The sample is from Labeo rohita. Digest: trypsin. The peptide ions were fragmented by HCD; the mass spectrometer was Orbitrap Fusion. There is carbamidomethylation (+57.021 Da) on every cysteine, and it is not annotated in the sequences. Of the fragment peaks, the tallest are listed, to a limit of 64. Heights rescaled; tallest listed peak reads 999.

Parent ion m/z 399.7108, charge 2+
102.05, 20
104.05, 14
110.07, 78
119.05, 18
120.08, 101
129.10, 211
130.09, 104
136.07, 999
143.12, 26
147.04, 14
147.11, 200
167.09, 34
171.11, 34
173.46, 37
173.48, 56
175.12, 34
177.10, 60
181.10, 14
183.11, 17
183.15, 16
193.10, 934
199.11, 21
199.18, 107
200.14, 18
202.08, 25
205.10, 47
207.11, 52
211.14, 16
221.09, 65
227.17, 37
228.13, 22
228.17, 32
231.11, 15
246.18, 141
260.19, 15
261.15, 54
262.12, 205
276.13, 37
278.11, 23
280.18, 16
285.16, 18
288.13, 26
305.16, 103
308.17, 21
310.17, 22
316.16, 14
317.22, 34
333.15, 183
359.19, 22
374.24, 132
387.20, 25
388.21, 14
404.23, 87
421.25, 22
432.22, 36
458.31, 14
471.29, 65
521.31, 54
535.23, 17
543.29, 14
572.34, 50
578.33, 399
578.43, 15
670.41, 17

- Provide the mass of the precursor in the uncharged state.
  From (m/z − 1.00728) × 2 we get 797.407 Da.

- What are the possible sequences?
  {"GYGFGAVK": "very strong, 99%"}

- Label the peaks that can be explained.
  147.11 -> y1, 246.18 -> y2, 317.22 -> y3, 374.24 -> y4, 521.31 -> y5, 261.15 -> y5++, 578.33 -> y6, 221.09 -> b2, 278.11 -> b3, 129.10 -> y1-H2O, 130.09 -> y1-NH3, 228.17 -> y2-H2O, 535.23 -> b6-H2O, 193.10 -> a2, 143.12 -> internal AV-CO, 171.11 -> internal AV, 177.10 -> internal GF-CO, 205.10 -> internal GF, 228.13 -> internal GAV, 262.12 -> internal GFG, 276.13 -> internal FGA, 333.15 -> internal GFGA, 120.08 -> immonium F, 136.07 -> immonium Y

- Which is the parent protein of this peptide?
  Non-selective voltage-gated ion channel VDAC3 (H4Q32_007694, A0ABQ8MIG9), residues 144 to 151; it is shared, with other genes numbering 1.

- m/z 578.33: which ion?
  m/z 578.33: y6, the last 6 residues (GFGAVK), charge 1+.